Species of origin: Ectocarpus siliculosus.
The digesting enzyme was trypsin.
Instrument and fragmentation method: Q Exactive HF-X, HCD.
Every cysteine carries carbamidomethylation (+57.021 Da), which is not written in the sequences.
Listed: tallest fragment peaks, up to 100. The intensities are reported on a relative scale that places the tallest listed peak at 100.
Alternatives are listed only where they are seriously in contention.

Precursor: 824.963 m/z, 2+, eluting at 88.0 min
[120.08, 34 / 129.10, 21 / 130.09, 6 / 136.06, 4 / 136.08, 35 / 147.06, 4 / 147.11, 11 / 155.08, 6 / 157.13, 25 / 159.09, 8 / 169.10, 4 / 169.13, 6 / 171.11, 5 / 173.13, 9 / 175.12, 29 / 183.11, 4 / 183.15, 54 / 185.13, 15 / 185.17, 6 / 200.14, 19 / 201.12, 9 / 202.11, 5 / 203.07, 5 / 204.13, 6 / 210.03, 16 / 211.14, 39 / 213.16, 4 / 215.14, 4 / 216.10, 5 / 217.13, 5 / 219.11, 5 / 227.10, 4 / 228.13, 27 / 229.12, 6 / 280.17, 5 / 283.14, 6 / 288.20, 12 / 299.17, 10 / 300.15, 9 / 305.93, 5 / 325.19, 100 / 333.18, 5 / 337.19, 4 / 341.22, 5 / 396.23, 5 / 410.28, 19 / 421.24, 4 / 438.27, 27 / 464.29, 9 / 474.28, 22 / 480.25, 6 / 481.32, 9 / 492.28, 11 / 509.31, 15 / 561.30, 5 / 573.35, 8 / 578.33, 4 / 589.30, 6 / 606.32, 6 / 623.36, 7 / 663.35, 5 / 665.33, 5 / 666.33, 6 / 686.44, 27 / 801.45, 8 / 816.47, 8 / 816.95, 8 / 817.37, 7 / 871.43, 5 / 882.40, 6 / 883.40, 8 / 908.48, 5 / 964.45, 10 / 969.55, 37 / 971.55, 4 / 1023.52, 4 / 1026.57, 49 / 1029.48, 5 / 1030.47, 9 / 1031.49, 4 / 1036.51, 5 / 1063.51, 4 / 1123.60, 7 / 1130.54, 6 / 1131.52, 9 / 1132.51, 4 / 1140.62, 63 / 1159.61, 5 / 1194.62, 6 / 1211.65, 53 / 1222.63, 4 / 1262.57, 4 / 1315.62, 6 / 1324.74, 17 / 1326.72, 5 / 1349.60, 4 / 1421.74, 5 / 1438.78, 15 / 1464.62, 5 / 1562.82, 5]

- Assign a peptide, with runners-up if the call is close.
  1. PLNLANGPADLVWLR	firm

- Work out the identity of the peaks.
  175.12 = y1+; 288.20 = y2+; 474.28 = y3+; 573.35 = y4+; 686.44 = y5+; 969.55 = y8+; 1026.57 = y9+; 1140.62 = y10+; 1211.65 = y11+; 1324.74 = y12+; 1438.78 = y13+; 211.14 = b2+; 325.19 = b3+; 438.27 = b4+; 509.31 = b5+; 1123.60 = y10-NH3+; 1194.62 = y11-NH3+; 421.24 = b4-NH3+; 492.28 = b5-NH3+; 663.35 = b7-NH3+; 183.15 = a2+; 410.28 = a4+; 481.32 = a5+; 155.08 = internal-GP; 157.13 = internal-LA-CO; 169.10 = internal-PA; 185.13 = internal-LA; 185.17 = internal-LV-CO; 200.14 = internal-LN-CO; 201.12 = internal-DL-CO; 213.16 = internal-LV; 228.13 = internal-LN; 229.12 = internal-DL; 299.17 = internal-NLA; 300.15 = internal-ADL; 341.22 = internal-LNL; 159.09 = immonium W

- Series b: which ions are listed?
  b2, b3, b4 and b5.